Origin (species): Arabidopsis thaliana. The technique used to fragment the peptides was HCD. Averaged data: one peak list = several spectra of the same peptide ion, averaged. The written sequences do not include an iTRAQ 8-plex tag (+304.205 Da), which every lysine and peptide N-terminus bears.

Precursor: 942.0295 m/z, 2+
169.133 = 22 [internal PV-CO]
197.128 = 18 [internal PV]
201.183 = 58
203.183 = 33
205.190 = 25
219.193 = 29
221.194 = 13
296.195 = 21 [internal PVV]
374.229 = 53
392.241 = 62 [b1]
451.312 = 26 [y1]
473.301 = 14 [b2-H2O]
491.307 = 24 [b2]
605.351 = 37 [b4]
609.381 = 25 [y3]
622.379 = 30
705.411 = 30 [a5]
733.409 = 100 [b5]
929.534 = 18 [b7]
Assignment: SVGGQPVVMDSAK, firm, 99%
Chemical formula: C67[13C]14H139N21[15N]2O25S
Share of listed intensity explained: 62%
Backbone bonds with an ion: 7 of 12
From protein: Glutamate-1-semialdehyde 2,1-aminomutase 2, chloroplastic (GSA2, Q42522)
Location: 75-87
Stretches of unproven order: P6-V7, V8-D10, S11-A12